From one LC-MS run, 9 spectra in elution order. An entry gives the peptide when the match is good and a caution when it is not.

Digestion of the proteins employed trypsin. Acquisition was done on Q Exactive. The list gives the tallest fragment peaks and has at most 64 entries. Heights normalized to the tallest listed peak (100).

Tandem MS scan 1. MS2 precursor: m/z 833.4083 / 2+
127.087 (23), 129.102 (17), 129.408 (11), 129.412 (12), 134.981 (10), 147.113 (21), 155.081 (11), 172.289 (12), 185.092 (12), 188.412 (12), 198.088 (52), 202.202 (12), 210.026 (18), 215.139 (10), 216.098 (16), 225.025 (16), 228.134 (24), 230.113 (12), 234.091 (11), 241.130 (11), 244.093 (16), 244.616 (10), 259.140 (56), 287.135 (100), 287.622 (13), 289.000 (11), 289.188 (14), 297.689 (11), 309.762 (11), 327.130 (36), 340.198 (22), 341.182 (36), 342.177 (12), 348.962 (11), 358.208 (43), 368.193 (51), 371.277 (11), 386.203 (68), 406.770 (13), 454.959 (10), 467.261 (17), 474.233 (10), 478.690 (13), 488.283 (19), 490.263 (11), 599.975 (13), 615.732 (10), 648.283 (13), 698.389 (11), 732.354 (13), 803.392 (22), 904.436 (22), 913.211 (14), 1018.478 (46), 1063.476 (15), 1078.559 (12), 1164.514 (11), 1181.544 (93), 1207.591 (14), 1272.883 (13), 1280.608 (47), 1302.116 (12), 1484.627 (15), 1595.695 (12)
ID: unknown

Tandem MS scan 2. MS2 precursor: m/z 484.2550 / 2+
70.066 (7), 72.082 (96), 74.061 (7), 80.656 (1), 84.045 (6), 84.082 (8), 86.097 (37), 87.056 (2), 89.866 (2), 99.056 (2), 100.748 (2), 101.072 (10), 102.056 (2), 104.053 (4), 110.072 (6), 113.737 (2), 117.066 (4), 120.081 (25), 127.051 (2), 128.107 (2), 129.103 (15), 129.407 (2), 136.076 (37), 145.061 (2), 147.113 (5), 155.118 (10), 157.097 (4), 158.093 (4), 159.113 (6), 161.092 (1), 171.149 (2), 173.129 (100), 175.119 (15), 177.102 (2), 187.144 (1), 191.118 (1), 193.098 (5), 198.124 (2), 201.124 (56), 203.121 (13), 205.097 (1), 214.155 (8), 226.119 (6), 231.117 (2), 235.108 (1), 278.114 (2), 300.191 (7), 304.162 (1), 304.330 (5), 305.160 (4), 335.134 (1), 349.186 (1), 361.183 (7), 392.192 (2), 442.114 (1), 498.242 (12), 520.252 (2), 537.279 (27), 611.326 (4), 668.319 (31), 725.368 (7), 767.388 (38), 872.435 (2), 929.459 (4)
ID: unknown
Several fragments fit a peptide of similar m/z: GSVGGYGFNLHGER/3 at m/z 483.90, with b2 145.061, y1 175.119, y2 304.162, y3 361.183, y4 498.242, y5 611.326, y6 725.368, y7 872.435, y8 929.459

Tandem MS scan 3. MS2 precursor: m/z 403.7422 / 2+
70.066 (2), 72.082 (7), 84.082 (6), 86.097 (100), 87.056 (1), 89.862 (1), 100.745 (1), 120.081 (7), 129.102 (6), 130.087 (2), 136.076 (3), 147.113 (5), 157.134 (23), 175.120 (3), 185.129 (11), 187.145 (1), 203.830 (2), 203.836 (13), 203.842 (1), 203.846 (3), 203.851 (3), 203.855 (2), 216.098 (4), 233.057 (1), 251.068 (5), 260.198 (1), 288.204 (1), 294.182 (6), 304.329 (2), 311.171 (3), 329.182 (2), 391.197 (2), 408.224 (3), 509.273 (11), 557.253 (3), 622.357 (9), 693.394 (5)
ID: LAITNFK, 98%
Modified residues: none
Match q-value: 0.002
Order not fixed by the main ion series: none
Annotation:
- K-NH3 immonium, 84.082
- L/I immonium, 86.097
- N immonium, 87.056
- F immonium, 120.081
- y1-H2O, 129.102
- y1-NH3, 130.087
- y1, 147.113
- a2, 157.134
- b2, 185.129
- int. TN, 216.098
- y2, 294.182
- int. ITN-H2O, 311.171
- int. ITN, 329.182
- y3-NH3, 391.197
- y3, 408.224
- y4, 509.273
- y5, 622.357
- y6, 693.394

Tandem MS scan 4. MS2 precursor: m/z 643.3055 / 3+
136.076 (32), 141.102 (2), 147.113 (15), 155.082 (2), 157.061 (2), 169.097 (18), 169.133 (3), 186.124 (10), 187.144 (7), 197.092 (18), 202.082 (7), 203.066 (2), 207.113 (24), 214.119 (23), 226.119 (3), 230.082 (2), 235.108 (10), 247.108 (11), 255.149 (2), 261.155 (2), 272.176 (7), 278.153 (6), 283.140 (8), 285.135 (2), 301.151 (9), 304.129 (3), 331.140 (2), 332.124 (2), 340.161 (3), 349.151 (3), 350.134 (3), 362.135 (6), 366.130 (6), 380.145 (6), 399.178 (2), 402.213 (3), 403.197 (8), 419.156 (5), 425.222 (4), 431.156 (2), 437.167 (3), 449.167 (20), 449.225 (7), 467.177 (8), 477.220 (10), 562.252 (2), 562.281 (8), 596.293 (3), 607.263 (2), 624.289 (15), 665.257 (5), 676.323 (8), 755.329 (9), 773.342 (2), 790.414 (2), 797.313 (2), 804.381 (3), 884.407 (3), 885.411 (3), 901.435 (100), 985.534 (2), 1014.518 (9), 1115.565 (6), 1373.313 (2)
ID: no peptide assigned

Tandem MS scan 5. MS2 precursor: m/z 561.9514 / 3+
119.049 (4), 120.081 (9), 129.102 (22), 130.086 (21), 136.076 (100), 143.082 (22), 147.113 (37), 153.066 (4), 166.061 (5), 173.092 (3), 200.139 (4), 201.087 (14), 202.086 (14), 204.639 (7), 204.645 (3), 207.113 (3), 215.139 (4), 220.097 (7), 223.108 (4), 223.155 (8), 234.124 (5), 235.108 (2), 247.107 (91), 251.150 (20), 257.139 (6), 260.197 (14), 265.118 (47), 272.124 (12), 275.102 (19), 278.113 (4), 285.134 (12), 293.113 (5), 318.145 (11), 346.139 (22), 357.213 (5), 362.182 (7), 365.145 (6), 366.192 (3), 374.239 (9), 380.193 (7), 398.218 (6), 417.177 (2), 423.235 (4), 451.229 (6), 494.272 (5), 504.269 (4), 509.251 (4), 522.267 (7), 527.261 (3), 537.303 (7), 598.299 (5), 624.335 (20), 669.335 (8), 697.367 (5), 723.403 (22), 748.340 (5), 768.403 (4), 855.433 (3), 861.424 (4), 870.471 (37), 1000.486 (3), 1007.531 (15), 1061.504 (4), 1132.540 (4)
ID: no reliable match

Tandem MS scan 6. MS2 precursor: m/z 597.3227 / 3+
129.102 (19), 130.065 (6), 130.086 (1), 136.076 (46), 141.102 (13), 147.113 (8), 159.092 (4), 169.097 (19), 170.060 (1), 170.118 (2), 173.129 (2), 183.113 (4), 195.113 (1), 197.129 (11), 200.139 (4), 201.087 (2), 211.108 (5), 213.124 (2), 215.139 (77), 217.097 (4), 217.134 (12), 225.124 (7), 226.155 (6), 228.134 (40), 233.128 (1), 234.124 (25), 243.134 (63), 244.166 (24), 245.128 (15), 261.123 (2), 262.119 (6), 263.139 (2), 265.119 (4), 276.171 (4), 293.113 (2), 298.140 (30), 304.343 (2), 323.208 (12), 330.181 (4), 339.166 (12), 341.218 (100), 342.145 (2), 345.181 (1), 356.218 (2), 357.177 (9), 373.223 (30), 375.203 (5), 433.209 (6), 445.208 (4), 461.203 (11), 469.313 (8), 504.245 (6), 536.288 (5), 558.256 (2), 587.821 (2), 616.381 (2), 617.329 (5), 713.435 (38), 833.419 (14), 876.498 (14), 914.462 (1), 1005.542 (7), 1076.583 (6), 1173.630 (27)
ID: no reliable match

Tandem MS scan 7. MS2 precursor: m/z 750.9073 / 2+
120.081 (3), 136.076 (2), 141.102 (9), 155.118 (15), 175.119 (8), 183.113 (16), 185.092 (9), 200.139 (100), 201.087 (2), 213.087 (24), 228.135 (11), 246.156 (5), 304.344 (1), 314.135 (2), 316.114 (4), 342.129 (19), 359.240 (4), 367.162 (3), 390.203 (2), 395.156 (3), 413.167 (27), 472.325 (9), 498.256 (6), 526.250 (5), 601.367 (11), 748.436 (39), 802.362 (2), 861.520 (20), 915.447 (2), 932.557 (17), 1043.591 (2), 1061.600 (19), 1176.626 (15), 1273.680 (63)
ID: unassigned

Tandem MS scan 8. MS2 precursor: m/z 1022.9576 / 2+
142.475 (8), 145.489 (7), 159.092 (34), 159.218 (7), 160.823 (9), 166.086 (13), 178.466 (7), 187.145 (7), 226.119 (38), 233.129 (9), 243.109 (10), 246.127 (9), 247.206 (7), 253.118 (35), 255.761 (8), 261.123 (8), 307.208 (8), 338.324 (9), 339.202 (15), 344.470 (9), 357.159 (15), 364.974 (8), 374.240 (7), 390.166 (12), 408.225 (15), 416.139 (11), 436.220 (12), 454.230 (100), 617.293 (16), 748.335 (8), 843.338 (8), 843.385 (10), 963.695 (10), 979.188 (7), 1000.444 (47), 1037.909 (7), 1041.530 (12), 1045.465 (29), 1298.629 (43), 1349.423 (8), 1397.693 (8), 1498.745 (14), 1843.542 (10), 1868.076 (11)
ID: unidentified

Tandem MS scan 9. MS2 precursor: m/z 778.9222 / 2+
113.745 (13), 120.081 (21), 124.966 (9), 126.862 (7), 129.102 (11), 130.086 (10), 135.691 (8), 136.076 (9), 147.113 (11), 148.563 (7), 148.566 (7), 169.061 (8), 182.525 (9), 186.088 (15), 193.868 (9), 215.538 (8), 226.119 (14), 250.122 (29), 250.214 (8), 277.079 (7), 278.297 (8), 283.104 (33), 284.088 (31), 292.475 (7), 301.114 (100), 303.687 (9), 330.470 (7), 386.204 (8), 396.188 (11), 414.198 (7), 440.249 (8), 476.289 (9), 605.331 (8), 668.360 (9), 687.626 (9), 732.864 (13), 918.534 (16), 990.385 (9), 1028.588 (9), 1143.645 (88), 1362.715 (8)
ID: unassigned